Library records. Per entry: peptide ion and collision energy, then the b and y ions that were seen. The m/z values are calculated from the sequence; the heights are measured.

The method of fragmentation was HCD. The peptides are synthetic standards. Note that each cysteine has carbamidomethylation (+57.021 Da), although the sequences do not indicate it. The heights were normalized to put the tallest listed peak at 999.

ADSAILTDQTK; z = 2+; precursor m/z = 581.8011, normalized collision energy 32
1) 147.113 [50] = y1
2) 187.071 [380] = b2
3) 248.160 [140] = y2
4) 274.103 [420] = b3
5) 345.140 [490] = b4
6) 353.193 [10] = y6 2+
7) 376.219 [150] = y3
8) 409.735 [20] = y7 2+
9) 458.225 [190] = b5
10) 491.246 [230] = y4
11) 571.309 [30] = b6
12) 592.294 [619] = y5
13) 705.378 [999] = y6
14) 818.462 [440] = y7
15) 889.499 [110] = y8
16) 976.531 [130] = y9
17) 1091.558 [20] = y10

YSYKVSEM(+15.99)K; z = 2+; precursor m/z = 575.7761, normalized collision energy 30
1) 147.113 [437] = y1
2) 251.103 [520] = b2
3) 294.148 [375] = y2
4) 369.197 [62] = y6 2+
5) 423.191 [62] = y3
6) 450.728 [416] = y7 2+
7) 494.244 [500] = y8 2+
8) 510.223 [375] = y4
9) 542.261 [125] = b4
10) 609.291 [500] = y5
11) 641.329 [187] = b5
12) 737.386 [999] = y6
13) 857.404 [229] = b7
14) 900.450 [354] = y7
15) 987.482 [208] = y8
16) 1004.439 [83] = b8

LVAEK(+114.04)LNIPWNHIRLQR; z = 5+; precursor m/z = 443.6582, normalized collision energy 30
1) 175.119 [30] = y1
2) 213.160 [60] = b2
3) 407.232 [200] = y9 3+
4) 411.756 [30] = y6 2+
5) 468.778 [100] = y7 2+
6) 561.818 [200] = y8 2+
7) 601.348 [20] = y13 3+
8) 610.344 [999] = y9 2+
9) 655.377 [10] = b5
10) 666.886 [40] = y10 2+
11) 723.907 [50] = y11 2+
12) 780.450 [30] = y12 2+